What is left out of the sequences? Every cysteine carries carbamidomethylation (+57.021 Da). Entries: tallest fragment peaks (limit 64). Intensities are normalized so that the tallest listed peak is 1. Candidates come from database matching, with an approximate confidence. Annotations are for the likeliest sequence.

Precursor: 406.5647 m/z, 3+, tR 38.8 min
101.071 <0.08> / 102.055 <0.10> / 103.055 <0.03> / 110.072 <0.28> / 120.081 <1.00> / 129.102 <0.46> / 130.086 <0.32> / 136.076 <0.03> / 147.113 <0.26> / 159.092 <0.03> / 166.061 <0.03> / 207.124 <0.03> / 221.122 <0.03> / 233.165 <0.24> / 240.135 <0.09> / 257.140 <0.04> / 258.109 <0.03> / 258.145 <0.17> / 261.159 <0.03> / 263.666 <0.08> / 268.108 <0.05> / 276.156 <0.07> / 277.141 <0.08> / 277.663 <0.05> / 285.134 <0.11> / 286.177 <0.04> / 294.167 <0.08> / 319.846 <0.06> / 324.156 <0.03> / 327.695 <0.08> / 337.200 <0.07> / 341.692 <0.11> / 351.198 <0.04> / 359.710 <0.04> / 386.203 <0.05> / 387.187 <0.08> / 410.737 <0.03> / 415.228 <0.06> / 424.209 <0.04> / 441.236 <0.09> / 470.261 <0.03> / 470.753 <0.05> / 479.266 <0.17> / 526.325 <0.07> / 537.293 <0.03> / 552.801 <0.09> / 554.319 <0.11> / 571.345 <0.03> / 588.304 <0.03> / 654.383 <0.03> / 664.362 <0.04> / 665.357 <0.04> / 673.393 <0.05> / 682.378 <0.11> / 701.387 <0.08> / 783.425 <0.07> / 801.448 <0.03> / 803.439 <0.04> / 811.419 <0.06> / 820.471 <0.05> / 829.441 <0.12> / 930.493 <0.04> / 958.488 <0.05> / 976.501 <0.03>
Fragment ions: 101.071 (Q immonium); 102.055 (E immonium); 110.072 (H immonium); 120.081 (F immonium); 129.102 (y1-18); 130.086 (y1-17); 147.113 (y1); 233.165 (a2); 257.140 (internal-FH-28); 258.109 (internal-QE); 258.145 (y2-18); 261.159 (b2); 276.156 (y2); 277.663 (b4^2); 285.134 (internal-FH); 294.167 (internal-HR); 319.846 (y7^3); 351.198 (b5^2); 386.203 (y3-18); 387.187 (y3-17); 410.737 (y6^2); 441.236 (internal-FHR); 470.261 (y7-18^2); 470.753 (y7-17^2); 479.266 (y7^2); 526.325 (a4); 537.293 (b4-17); 552.801 (y8^2); 554.319 (b4); 588.304 (internal-FHRF); 664.362 (y5); 673.393 (a5); 701.387 (b5); 803.439 (y6-17); 820.471 (y6)
Top candidate: LFHRFLQEK
Posterior probability: 99%
Also possible: none
Modified residues: none; Elemental formula: C58H88N16O13; Precursor mass error: +0.5 ppm; Intensity explained: 74%; From protein: UTP--glucose-1-phosphate uridylyltransferase (Ugp2, Q91ZJ5); Position in protein: 61-69; Observed mass: 1216.672 Da; Stretches of unproven order: L6-Q7

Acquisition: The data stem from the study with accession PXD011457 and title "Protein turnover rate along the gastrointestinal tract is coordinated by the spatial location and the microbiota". The material is from Mus musculus. Sample details: fraction: SAX fraction pH 3. The proteins were cleaved with trypsin. For these spectra the fragmentation method was HCD.